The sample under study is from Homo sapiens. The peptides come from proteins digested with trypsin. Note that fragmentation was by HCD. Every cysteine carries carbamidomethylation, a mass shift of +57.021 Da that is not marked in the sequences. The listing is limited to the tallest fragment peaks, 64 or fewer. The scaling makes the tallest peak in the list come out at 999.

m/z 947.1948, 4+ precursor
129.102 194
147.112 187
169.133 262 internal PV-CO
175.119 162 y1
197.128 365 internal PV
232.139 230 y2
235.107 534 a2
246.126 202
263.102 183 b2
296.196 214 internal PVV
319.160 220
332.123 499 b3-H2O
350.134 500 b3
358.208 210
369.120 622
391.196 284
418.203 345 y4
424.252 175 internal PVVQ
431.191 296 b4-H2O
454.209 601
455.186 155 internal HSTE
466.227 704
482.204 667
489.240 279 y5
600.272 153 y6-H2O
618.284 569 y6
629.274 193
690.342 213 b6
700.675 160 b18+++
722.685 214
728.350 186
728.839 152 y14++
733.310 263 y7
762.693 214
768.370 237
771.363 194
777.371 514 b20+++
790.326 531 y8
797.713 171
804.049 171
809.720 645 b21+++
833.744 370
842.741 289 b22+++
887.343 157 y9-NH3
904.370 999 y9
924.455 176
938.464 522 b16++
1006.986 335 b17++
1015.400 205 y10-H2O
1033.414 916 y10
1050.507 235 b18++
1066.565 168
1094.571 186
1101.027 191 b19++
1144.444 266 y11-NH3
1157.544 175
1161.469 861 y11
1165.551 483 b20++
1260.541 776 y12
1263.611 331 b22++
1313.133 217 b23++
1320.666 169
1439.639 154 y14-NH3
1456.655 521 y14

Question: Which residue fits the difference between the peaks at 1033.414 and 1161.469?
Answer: Gap: 128.055 | Match: glutamine (Q) | Residue mass: 128.059

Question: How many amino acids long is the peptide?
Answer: Residue count: 34.

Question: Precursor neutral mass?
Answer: By the relation M = (m/z − 1.00728) × 4, M is 3784.750 Da.

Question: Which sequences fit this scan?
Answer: DFSVQIKFPDREENAVHSTEPVVQENGDEAGEGR
Confidence in the match: secure, 99%
Also possible: none

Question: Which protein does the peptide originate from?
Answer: Vigilin (HDLBP, Q00341), residues 902 to 935.